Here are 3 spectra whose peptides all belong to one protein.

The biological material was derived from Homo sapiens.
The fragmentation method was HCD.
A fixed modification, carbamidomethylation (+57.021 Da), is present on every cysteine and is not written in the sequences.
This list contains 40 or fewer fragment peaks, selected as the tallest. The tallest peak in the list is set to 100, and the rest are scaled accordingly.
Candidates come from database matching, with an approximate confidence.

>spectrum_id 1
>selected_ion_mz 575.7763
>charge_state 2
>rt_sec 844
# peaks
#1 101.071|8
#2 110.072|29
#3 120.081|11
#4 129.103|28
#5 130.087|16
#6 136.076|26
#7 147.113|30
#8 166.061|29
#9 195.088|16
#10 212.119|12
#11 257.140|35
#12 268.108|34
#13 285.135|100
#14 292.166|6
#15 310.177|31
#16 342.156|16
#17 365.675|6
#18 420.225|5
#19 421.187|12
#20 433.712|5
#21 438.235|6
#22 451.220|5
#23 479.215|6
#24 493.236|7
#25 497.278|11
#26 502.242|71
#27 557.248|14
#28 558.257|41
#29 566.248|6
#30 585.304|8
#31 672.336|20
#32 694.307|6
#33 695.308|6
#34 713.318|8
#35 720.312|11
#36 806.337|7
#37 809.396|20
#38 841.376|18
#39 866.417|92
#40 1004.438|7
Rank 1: FHGHSFQYK
Match probability: 99%
Other contenders: none
Annotated peaks: b2 (285.135), y7 (866.417), y8++ (502.242), a2 (257.140), y2 (310.177), y1 (147.113), immonium H (110.072), y1-H2O (129.103), immonium Y (136.076), y5 (672.336), y6 (809.396), b7 (841.376), b3 (342.156), y1-NH3 (130.087), int HG (195.088), b7++ (421.187), immonium F (120.081), b6 (713.318), y4 (585.304), immonium Q (101.071), y8-H2O++ (493.236), b8 (1004.438), b5 (566.248), b6-H2O (695.308), y2-H2O (292.166), b4 (479.215), y3 (438.235), y7++ (433.712), y3-H2O (420.225), a4 (451.220)

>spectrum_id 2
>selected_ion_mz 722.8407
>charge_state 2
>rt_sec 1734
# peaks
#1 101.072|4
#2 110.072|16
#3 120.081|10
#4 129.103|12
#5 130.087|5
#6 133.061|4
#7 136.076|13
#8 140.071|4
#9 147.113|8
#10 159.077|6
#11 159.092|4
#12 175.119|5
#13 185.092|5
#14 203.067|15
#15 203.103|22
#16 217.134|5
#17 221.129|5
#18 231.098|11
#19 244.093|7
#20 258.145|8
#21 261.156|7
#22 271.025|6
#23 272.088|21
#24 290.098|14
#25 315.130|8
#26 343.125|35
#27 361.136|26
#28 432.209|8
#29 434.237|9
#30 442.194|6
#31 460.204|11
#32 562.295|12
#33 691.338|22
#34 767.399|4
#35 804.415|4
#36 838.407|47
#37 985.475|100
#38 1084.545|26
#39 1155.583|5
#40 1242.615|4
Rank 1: SDSAVFFEQGTTR
Match probability: 99%
Other contenders: none
Annotated peaks: y8 (985.475), y7 (838.407), b4-H2O (343.125), y9 (1084.545), b4 (361.136), y6 (691.338), int TT (203.103), b3-H2O (272.088), b2 (203.067), b3 (290.098), y5 (562.295), b5 (460.204), immonium F (120.081), y4 (434.237), int EQG (315.130), a5 (432.209), int SAV (258.145), int SA (159.077), b5-H2O (442.194), y1 (175.119), y10 (1155.583), int TT-H2O (185.092), y11 (1242.615), immonium Q (101.072)

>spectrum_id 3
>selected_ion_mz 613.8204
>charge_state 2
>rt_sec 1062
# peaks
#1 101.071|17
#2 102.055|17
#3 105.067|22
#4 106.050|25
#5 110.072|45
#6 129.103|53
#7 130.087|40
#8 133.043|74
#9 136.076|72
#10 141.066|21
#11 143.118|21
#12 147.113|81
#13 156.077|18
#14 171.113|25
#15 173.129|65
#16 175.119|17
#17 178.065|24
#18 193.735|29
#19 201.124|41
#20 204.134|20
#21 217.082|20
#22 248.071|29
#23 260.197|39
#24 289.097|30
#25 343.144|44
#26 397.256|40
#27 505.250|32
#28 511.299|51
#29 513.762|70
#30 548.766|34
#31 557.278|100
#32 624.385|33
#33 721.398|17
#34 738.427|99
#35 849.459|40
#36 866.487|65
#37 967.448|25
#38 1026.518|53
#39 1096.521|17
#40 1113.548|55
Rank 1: LSCQNLNHLK
Match probability: 99%
Other contenders: none
Annotated peaks: y9++ (557.278), y6 (738.427), y1 (147.113), immonium C(cam) (133.043), y8++ (513.762), a2 (173.129), y7 (866.487), y9 (1113.548), y1-H2O (129.103), y8 (1026.518), y4 (511.299), immonium H (110.072), b3-H2O (343.144), b2 (201.124), y1-NH3 (130.087), y7-NH3 (849.459), y3 (397.256), y2 (260.197), y9-NH3++ (548.766), y5 (624.385), y8-NH3++ (505.250), int CQ (289.097), int SC (248.071), b8 (967.448), immonium Q (101.071), y6-NH3 (721.398), y9-NH3 (1096.521)

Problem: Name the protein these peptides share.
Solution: Ceruloplasmin (CP, P00450).

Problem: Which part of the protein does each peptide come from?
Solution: LSCQNLNHLK (336-345), SDSAVFFEQGTTR (403-415), FHGHSFQYK (998-1006).

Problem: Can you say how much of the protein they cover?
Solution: That is 32 of 1065 residues, so 3%.